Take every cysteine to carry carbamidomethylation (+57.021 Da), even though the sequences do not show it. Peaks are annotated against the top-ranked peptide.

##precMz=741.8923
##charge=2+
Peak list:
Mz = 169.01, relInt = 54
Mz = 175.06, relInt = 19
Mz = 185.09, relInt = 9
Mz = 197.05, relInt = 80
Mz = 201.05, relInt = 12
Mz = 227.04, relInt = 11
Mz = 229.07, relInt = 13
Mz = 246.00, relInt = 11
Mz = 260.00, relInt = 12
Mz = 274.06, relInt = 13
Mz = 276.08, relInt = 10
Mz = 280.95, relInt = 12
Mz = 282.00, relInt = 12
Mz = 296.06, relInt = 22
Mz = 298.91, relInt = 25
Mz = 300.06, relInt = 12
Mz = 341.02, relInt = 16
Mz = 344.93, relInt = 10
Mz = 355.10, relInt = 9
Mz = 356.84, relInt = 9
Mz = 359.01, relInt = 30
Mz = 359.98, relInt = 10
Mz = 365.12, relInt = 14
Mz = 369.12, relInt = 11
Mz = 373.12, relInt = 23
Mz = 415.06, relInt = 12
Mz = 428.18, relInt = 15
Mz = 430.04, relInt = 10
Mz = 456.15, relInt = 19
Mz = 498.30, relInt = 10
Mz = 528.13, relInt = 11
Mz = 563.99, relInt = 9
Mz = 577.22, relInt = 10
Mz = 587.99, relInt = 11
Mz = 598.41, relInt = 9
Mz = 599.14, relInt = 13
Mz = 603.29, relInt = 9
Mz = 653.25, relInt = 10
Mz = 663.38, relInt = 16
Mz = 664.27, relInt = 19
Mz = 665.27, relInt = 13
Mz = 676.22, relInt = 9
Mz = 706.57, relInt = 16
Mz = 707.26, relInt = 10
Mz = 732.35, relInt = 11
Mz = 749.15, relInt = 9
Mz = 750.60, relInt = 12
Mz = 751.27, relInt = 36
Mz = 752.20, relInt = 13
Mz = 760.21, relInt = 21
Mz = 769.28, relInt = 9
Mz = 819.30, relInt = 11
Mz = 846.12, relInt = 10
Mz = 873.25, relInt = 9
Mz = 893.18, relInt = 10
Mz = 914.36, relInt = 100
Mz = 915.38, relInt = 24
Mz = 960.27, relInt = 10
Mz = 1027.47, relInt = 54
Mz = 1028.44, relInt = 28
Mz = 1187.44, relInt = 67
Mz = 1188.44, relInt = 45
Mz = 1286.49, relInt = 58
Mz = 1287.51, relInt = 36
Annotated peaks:
* 175.06 = y1
* 664.27 = y5
* 751.27 = y6
* 914.36 = y7
* 1027.47 = y8
* 1187.44 = y9
* 1286.49 = y10
* 197.05 = b2
* 296.06 = b3
* 456.15 = b4
* 732.35 = b6
* 819.30 = b7
* 169.01 = a2
* 428.18 = a4
* 752.20 = y6 isotope
* 915.38 = y7 isotope
* 1028.44 = y8 isotope
* 1188.44 = y9 isotope
* 1287.51 = y10 isotope
Candidate: PVVCIYSTFLQR, 0.99
Modified residues: only the fixed ones
Molecular formula: C68H107N17O18S
Monoisotopic mass: 1481.7701 Da
Matched intensity: 56%
Backbone bonds with an ion: 7 of 11
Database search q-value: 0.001
Protein: 1-deoxy-D-xylulose-5-phosphate synthase (dxs, Q10ZY2)
Organism: Trichodesmium erythraeum
Order not fixed by the main ion series: P1-V2, T8-Q11

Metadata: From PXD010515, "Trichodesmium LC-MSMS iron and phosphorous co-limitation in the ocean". The sample was sourced from Trichodesmium erythraeum IMS101. The sample: strain: IMS101. Proteolytic enzyme: trypsin. Mass spectrometer used: Orbitrap Fusion. Fragments were measured at unit resolution, so match them within 0.5 m/z.